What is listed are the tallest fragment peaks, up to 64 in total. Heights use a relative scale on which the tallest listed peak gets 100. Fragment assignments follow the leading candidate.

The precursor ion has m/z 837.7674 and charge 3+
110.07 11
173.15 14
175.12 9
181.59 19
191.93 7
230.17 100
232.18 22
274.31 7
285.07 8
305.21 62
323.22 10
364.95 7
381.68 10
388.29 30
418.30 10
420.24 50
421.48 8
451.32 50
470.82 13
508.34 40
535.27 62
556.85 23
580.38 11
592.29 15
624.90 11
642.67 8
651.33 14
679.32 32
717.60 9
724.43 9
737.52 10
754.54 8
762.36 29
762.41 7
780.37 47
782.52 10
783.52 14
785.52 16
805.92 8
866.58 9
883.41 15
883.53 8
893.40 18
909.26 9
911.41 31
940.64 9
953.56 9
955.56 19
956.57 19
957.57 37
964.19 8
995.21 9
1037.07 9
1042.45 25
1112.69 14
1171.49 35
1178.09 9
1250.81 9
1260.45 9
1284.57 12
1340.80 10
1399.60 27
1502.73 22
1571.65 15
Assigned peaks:
* 305.21 = intact tag
* 420.24 = b1
* 451.32 = y1
* 470.82 = y3(2+)
* 508.34 = y2
* 535.27 = b2
* 556.85 = y5(2+)
* 592.29 = b3
* 651.33 = a4
* 679.32 = b4
* 762.36 = b5-H2O
* 780.37 = b5
* 883.41 = a6
* 893.40 = b6-H2O
* 911.41 = b6
* 940.64 = y3
* 1042.45 = b7
* 1112.69 = y5
* 1171.49 = b8
* 1284.57 = b9
* 1340.80 = y7
* 1399.60 = b10
* 1571.65 = b12
Best candidate: (tmtpro)-DDGSTMMEIDGDK(tmtpro)GK(tmtpro) [99%]
Modified residues: a TMTpro tag on the N-terminus, a TMTpro tag on K13 and a TMTpro tag on K15
Precursor error: -0.4 ppm
Intensity explained: 53%
Backbone bonds with an ion: 13 of 14
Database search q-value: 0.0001
From protein: Actin-like protein 6A (Actl6a, Q9Z2N8)

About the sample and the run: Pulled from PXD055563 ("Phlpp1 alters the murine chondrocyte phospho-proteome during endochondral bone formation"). Taxonomy: Mus musculus. Recorded for this sample: material: chondrocytes; extract: total protein (unenriched); fraction: 07. The peptides come from proteins digested with trypsin. Instrument = Orbitrap Fusion Lumos.